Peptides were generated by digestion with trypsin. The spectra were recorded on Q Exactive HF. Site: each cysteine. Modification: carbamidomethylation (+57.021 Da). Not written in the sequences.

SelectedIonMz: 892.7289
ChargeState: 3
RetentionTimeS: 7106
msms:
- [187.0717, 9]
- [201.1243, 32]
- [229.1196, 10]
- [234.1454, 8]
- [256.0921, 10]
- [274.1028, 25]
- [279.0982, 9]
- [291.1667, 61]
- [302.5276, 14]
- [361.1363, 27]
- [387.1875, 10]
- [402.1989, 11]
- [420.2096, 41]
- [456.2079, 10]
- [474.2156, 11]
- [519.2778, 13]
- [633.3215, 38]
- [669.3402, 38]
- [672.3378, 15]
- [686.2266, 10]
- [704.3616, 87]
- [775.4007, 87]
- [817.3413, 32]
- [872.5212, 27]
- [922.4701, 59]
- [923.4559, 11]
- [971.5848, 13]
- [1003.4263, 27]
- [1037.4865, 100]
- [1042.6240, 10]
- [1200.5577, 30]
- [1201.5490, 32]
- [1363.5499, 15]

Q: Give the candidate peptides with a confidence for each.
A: ISGEEDWWSGTDLYDFAANVEGSK
Reliability: 99%

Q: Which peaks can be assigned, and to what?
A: 1037.4865 y10; 704.3616 y7; 775.4007 y8; 291.1667 y3; 922.4701 y9; 420.2096 y4; 633.3215 y6; 817.3413 b7; 201.1243 b2; 1200.5577 y11; 361.1363 SGTD internal; 1003.4263 b8; 274.1028 SGE internal; 1363.5499 b12; 519.2778 y5; 402.1989 y4-H2O; 256.0921 SGE-H2O internal; 387.1875 b4; 229.1196 DL internal; 279.0982 YD internal; 187.0717 GE internal; 234.1454 y2

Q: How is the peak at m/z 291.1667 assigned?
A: The ion y3 accounts for m/z 291.1667: the last 3 residues (GSK), charge 1+.

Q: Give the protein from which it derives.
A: Lipoprotein (NS220_07395, A0A147EXV0, Microbacterium testaceum), residues 307 to 330 (not unique: other genes encoding it, 3).